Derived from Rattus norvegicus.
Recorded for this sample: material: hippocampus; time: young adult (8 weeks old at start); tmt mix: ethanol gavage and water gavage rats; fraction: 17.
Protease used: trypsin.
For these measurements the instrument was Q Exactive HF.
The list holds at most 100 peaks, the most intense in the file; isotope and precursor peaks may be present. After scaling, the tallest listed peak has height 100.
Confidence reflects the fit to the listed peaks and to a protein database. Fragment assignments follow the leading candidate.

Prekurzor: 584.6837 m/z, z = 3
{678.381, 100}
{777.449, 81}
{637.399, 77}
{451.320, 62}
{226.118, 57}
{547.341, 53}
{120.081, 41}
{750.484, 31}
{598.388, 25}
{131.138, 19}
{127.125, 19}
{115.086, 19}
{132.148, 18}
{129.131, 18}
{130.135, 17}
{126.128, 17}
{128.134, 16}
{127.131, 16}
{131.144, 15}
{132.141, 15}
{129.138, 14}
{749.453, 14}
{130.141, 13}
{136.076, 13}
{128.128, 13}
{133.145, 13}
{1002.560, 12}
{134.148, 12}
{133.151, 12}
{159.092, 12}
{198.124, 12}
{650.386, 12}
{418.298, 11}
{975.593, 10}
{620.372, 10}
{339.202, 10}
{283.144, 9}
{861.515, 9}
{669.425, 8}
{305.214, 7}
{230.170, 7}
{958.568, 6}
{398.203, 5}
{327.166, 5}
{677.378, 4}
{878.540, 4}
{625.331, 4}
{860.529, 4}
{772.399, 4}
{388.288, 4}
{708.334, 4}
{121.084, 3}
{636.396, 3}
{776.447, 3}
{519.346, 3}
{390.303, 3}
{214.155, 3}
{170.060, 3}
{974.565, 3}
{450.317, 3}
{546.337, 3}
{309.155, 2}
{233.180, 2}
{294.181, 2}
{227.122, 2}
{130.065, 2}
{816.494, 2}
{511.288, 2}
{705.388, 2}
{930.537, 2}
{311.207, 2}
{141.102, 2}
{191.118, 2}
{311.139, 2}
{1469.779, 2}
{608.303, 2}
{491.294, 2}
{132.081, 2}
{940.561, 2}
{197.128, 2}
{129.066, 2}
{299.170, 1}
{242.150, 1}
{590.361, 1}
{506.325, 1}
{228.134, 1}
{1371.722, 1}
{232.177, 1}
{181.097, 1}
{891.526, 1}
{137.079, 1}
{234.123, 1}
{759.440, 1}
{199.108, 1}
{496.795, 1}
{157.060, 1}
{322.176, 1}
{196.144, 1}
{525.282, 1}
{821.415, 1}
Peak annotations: 126.13 reporter ion; 127.13 reporter ion; 127.13 reporter ion; 128.13 reporter ion; 128.13 reporter ion; 129.13 reporter ion; 129.14 reporter ion; 130.14 reporter ion; 130.14 reporter ion; 131.14 reporter ion; 131.14 reporter ion; 132.14 reporter ion; 132.15 reporter ion; 133.15 reporter ion; 133.15 reporter ion; 134.15 reporter ion; 159.09 immonium W; 197.13 int(VP); 198.12 int(PQ-CO); 214.16 int(QI-CO); 226.12 int(PQ); 227.12 int(PQ) isotope; 242.15 int(QI); 305.21 cleaved tag; 339.20 int(PQI); 390.30 a1; 418.30 b1; 451.32 y1; 519.35 a2; 525.28 int(PQIW); 547.34 b2; 620.37 y2-NH3; 637.40 y2; 650.39 a3; 678.38 b3; 749.45 a4; 750.48 y3; 759.44 b4-H2O; 777.45 b4; 860.53 y4-H2O; 861.52 y4-NH3; 878.54 y4; 958.57 y5-NH3; 974.57 a6; 975.59 y5; 1002.56 b6
Proposed peptide: (+304.21)-LEMVPQIWK(+304.21) [very strong]
Elemental formula: C70[13C]14H136N14[15N]4O19S
Theoretical neutral mass: 1751.0301 Da
Error: -0.5 ppm
Share of listed intensity explained: 80%
Bonds covered: 8 of 8